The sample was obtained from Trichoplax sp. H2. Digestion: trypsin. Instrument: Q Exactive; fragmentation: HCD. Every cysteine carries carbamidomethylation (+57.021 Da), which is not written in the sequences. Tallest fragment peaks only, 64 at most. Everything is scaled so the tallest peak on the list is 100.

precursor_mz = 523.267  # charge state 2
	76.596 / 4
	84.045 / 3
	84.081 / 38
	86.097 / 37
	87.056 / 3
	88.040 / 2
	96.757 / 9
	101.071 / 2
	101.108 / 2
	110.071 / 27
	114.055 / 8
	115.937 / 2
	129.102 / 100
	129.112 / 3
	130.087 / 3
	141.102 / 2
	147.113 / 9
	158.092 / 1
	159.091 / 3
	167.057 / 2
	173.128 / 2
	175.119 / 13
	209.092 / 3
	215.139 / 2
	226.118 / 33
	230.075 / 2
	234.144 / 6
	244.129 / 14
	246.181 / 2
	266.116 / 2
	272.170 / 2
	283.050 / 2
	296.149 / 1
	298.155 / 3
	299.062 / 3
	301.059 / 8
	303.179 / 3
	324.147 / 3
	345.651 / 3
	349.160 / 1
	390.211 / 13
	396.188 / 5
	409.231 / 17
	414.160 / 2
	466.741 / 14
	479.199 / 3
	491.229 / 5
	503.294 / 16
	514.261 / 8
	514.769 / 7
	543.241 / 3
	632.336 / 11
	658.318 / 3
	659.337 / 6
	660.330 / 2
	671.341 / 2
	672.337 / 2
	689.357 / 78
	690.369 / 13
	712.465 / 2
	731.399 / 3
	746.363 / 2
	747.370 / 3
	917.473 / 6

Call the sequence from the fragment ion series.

Converting the precursor at m/z 523.267 (2+) to neutral mass gives 1044.519 Da.

y-ion series, C-terminus onward, starting at 19.018 (water plus a proton):
y1 175.119: +156.101 = R
y2 303.179: +128.060 = Q
y3 390.211: +87.032 = S
y4 503.294: +113.083 = L/I
y5 632.336: +129.042 = E
y6 689.357: +57.021 = G
Delta mass, final y ion to intact peptide (MH+): 356.17 = an unresolved gap

b series (read from the N-terminus; start 1.007, a proton):
b1 114.055: +113.048 = A with the terminal +42.01
b ion 543.241: +429.186 = an unresolved gap

Given the precursor mass, the b ion at 114.055 and the y ion at 689.357 break bonds that are 243.12 apart: possibly D + K, or R + S (order not shown)

Result: [+42.0106]-A<243.12>GELSQR, incomplete where a mass is shown. Each L may be isoleucine.

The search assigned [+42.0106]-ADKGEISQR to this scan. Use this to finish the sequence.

The gap of 243.12 is DK, calculated 243.122.
The peptide's calculated mass is 1044.520 Da.

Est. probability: 99%
Labelled peaks: E-H2O immonium 84.045 | K-NH3 immonium 84.081 | L/I immonium 86.097 | D immonium 88.040 | Q immonium 101.071 | K immonium 101.108 | b1 114.055 | R immonium 129.112 | y1-NH3 158.092 | y1 175.119 | y2 303.179 | y3 390.211 | b4-H2O 396.188 | y7^2+ 409.231 | y8^2+ 466.741 | y4 503.294 | precursor-H2O^2+ 514.261 | b5 543.241 | y5 632.336 | y6-H2O 671.341 | y6-NH3 672.337 | y6 689.357